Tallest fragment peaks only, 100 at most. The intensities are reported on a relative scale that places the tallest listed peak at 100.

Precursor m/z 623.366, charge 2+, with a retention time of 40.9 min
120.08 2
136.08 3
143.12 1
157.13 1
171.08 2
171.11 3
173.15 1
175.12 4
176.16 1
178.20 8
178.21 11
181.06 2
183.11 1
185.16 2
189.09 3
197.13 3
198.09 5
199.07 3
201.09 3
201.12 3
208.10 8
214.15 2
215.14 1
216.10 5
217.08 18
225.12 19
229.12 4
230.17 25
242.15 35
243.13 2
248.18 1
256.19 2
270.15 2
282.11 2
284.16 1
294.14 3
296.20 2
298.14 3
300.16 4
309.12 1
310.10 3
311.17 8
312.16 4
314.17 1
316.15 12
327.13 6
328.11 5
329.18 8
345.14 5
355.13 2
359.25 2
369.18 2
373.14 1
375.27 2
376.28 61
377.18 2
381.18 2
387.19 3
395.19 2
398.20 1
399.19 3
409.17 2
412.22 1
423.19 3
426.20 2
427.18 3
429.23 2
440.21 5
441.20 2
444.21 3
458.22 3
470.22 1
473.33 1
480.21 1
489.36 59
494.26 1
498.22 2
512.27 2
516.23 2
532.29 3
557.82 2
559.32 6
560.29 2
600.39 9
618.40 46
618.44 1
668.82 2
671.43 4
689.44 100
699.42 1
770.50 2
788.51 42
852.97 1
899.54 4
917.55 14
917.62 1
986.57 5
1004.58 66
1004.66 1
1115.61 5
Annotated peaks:
376.28,y1 +K[+229.1629]
489.36,y2 +L
618.40,y3 +E
689.44,y4 +A
788.51,y5 +V
917.55,y6 +E
1004.58,y7 +S
242.15,b2 +LQ
329.18,b3 +S
458.22,b4 +E
359.25,y1-NH3
600.39,y3-H2O
671.43,y4-H2O
770.50,y5-H2O
899.54,y6-H2O
986.57,y7-H2O
1115.61,y8-NH3
557.82,y8-H2O²⁺
225.12,b2-NH3
311.17,b3-H2O
312.16,b3-NH3
440.21,b4-H2O
441.20,b4-NH3
214.15,a2
143.12,int VA-CO
171.11,int VA
189.09,int SE-CO
198.09,int QS-H2O
199.07,int SE-H2O
201.09,int AE
201.12,int EV-CO
215.14,int EL-CO
216.10,int QS
217.08,int SE
229.12,int EV
243.13,int EL
298.14,int SEV-H2O
300.16,int EVA
314.17,int AEL
316.15,int SEV
327.13,int QSE-H2O
345.14,int QSE
387.19,int SEVA
444.21,int QSEV
230.17,whole tag
ID: LQSEVAELK[+229.1629] [0.99]
Formula: C52[13C]4H97N12[15N]O18
Calculated mass: 1244.7179 Da
Matched intensity: 82%
Protein match: IST1 homolog (Ist1, Q9CX00)
Residues: 110-118
Measured neutral mass: 1244.717 Da

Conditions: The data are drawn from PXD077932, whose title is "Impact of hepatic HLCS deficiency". Source species: Mus musculus. Conditions of this sample: run type: fraction series; material: liver; genotype: Hlcs floxed; time: 24 h fasted; tmt mix: eGFP-injected control and iCre-injected Hlcs liver knockout; fraction: 12. enzyme=trypsin. Measured on Orbitrap Fusion Lumos (HCD).